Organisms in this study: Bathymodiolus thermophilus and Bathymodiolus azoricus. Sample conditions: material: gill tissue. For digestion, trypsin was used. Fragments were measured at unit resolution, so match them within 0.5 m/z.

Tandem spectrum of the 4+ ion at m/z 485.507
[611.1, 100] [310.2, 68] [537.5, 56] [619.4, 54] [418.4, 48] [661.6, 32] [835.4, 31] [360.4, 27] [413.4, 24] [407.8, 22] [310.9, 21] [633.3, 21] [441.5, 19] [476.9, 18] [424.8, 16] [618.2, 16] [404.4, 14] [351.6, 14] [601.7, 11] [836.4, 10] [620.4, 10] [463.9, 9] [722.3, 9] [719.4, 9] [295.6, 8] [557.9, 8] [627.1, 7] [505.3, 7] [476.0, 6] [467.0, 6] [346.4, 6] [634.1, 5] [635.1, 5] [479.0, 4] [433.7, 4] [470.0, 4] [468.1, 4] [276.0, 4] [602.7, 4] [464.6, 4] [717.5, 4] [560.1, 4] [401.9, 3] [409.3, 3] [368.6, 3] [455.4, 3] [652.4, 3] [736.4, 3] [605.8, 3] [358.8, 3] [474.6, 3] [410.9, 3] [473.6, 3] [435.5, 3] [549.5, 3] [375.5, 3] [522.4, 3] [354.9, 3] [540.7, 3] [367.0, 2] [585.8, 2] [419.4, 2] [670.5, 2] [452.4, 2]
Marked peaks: y8++ 413.4, y9++ 463.9, y10++ 537.5, y11++ 611.1, y11+++ 407.8, y12++ 661.6, y12+++ 441.5, b4 505.3, b5 618.2, b6 719.4, b6++ 360.4, y8-H2O++ 404.4
ID: DKFNITFFTPAEKPGAR, strong
Mods: none; Calculated mass: 1937.9999 Da; Share of listed intensity explained: 41%; Bond coverage: 6 of 16; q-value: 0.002; Precursor neutral mass: 1937.999 Da